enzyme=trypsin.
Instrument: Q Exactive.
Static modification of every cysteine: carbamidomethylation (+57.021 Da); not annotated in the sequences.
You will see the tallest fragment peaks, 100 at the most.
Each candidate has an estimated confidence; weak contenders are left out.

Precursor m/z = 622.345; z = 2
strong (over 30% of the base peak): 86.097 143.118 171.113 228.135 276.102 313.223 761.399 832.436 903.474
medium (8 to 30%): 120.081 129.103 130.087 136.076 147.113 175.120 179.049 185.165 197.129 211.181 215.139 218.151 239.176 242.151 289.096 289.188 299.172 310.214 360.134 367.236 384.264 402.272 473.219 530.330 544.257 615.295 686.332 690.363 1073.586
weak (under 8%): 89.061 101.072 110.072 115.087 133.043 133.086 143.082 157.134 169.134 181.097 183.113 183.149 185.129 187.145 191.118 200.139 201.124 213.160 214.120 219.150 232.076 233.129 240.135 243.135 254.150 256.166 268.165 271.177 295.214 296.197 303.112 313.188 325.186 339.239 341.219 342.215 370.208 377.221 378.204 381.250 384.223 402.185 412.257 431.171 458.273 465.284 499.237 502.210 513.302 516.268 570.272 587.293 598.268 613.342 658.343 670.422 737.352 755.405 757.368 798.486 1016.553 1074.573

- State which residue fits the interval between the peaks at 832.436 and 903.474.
  A difference of 71.038 is observed; it matches alanine (A), residue mass 71.037.

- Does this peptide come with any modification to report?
  No, nothing to report.

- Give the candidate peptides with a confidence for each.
  GLGLAAACQLAAK 0.99

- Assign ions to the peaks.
  y1 (147.113) | y2 (218.151) | y3 (289.188) | y4 (402.272) | y5 (530.330) | y6 (690.363) | y7 (761.399) | y8 (832.436) | y9 (903.474) | y10 (1016.553) | y11 (1073.586) | b2 (171.113) | b3 (228.135) | b4 (341.219) | b5 (412.257) | y1-18 (129.103) | y1-17 (130.087) | y2-17 (201.124) | y3-18 (271.177) | y4-18 (384.264) | y5-17 (513.302) | b6-18 (465.284) | a2 (143.118) | a3 (200.139) | a4 (313.223) | precursor-18^2 (613.342) | AA-28 internal (115.087) | AA internal (143.082) | LA-28 internal (157.134) | LA internal (185.129) | AAA internal (214.120) | AC internal (232.076) | QL internal (242.151) | LAA internal (256.166) | CQ internal (289.096) | AAC internal (303.112) | QLA internal (313.188) | ACQ internal (360.134) | QLAA internal (384.223) | CQL internal (402.185) | AACQ internal (431.171) | ACQL internal (473.219) | immonium L/I (86.097) | immonium Q (101.072) | immonium C(cam) (133.043)

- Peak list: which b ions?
  b2, b3, b4 and b5.

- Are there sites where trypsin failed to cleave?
  The peptide contains none.

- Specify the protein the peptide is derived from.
  3-dehydrosphinganine reductase (FUG_LOCUS562519, A0A4E9EN23, Gibberella zeae), residues 25 to 37; the same sequence is also encoded elsewhere (other genes: 1).